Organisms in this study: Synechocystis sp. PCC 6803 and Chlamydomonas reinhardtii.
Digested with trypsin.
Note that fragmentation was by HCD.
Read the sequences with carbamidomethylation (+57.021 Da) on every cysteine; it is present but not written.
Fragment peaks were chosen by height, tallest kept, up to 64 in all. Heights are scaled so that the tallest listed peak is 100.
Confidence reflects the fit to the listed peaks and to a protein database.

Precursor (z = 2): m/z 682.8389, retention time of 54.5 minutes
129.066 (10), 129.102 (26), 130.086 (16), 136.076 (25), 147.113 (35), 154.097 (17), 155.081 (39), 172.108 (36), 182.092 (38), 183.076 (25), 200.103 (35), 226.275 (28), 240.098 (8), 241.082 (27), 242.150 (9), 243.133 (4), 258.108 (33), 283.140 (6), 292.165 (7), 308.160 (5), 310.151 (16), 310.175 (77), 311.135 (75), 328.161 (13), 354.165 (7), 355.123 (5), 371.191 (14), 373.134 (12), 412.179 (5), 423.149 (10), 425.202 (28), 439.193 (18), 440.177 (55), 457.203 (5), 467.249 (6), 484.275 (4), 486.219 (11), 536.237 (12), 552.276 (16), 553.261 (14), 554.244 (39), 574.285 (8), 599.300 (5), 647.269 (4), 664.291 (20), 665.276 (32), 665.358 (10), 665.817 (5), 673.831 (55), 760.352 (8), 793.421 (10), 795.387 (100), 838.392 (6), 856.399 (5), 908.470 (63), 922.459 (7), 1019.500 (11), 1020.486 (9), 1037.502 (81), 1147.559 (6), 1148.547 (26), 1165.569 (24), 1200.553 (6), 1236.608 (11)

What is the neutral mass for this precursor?
Result 1363.663 Da; calc: (m/z − 1.00728) × 2.

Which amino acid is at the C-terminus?
Lysine (K)

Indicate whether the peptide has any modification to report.
Nope.

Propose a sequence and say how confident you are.
QAQELLQEDYK
Est. probability: 99%
Runners-up: none

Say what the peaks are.
795.387 y6 | 310.175 y2 | 311.135 b3-17 | 908.470 y7 | 440.177 b4-17 | 673.831 p-18(2+) | 554.244 y4 | 182.092 b2-18 | 172.108 a2 | 147.113 y1 | 200.103 b2 | 258.108 internal QE | 665.276 y5-17 | 425.202 y3 | 129.102 y1-18 | 1148.547 y9-17 | 136.076 immonium Y | 183.076 b2-17 | 1165.569 y9 | 664.291 y5-18 | 439.193 b4-18 | 552.276 b5-18 | 310.151 b3-18 | 130.086 y1-17 | 553.261 b5-17 | 371.191 internal QEL | 328.161 b3 | 536.237 y4-18 | 373.134 internal QED | 1236.608 y10 | 1019.500 y8-18 | 486.219 internal LQED | 793.421 b7-18 | 665.358 b6-18 | 242.150 internal LQ | 1020.486 y8-17 | 574.285 y9-18(2+) | 240.098 internal QE-18 | 292.165 y2-18 | 922.459 b8-18 | 1147.559 y9-18 | 1200.553 b10-18 | 457.203 b4 | 355.123 internal QED-18 | 243.133 internal EL | 484.275 internal QELL

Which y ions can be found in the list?
y1, y2, y3, y4, y6, y7, y9 and y10.